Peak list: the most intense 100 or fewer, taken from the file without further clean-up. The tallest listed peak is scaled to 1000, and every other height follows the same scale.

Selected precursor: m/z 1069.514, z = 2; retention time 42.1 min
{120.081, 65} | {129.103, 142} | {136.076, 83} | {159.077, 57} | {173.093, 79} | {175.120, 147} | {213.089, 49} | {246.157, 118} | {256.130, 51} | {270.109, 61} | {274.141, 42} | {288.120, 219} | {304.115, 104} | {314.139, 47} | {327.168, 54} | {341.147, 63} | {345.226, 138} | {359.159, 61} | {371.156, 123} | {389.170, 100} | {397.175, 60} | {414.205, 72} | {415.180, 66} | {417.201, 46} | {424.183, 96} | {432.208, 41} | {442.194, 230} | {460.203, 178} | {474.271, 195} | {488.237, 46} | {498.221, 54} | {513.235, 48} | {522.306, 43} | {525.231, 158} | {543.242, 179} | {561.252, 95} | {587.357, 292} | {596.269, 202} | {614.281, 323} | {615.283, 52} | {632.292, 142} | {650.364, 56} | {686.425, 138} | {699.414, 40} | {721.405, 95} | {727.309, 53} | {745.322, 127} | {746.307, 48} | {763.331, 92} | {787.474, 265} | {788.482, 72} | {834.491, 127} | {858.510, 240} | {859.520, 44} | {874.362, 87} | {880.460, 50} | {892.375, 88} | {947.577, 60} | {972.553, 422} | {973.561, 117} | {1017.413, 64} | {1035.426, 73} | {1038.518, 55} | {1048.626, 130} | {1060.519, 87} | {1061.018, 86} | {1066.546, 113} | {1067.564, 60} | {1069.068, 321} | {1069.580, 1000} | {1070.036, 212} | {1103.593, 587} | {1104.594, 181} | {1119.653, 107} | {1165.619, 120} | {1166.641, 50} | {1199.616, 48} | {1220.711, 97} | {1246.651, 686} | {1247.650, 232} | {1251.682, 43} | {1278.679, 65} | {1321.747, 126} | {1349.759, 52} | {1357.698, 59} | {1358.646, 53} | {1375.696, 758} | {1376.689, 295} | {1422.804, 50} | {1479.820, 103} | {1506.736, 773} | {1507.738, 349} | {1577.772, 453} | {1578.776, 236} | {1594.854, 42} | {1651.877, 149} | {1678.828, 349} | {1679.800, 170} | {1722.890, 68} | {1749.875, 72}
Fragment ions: 175.120 = y1 +R, 246.157 = y2 +A, 345.226 = y3 +V, 474.271 = y4 +E, 587.357 = y5 +L, 686.425 = y6 +V, 787.474 = y7 +T, 858.510 = y8 +A, 972.553 = y9 +N, 1103.593 = y10 +M, 1246.651 = y11 +E(+14.02), 1375.696 = y12 +E, 1506.736 = y13 +M, 1577.772 = y14 +A, 1678.828 = y15 +T, 1749.875 = y16 +A, 159.077 = b2 +TG, 288.120 = b3 +E, 389.170 = b4 +T, 460.203 = b5 +A, 561.252 = b6 +T, 632.292 = b7 +A, 763.331 = b8 +M, 892.375 = b9 +E, 1035.426 = b10 +E(+14.02), 1357.698 = y12-H2O, 270.109 = b3-H2O, 371.156 = b4-H2O, 442.194 = b5-H2O, 543.242 = b6-H2O, 614.281 = b7-H2O, 745.322 = b8-H2O, 874.362 = b9-H2O, 1017.413 = b10-H2O, 432.208 = a5, 1060.519 = prec-H2O++, 173.093 = int. TA, 256.130 = int. TAT-H2O, 274.141 = int. TAT, 359.159 = int. GETA, 615.283 = b7-H2O M+1, 788.482 = y7 M+1, 859.520 = y8 M+1, 973.561 = y9 M+1, 1061.018 = prec-H2O++ M+1, 1104.594 = y10 M+1, 1247.650 = y11 M+1, 1376.689 = y12 M+1, 1507.738 = y13 M+1, 1578.776 = y14 M+1
Ranked matches:
- TGETATAMEE(+14.02)MNATVLEVAR	90%
Chemical formula: C87H148N24O34S2 | Calculated mass: 2137.0031 Da | Intensity explained: 65% | Cleavages seen: 18 of 19 | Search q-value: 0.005 | From protein: Methyl-accepting chemotaxis protein (DVU_1857, Q72AY3) | Protein positions: 449-468 | Species: Nitratidesulfovibrio vulgaris

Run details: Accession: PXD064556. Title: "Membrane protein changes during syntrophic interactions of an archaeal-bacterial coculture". Species listed for the study: Nitratidesulfovibrio vulgaris str. Hildenborough and Methanococcus maripaludis S2. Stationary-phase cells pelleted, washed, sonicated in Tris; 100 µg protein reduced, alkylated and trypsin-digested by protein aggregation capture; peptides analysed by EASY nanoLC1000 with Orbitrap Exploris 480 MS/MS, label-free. Sample conditions: material: whole cells; medium: CCMA medium, anaerobic, 37 °C; time: stationary phase. The sample was digested using trypsin. The instrument was Orbitrap Exploris 480, and the fragmentation method was HCD.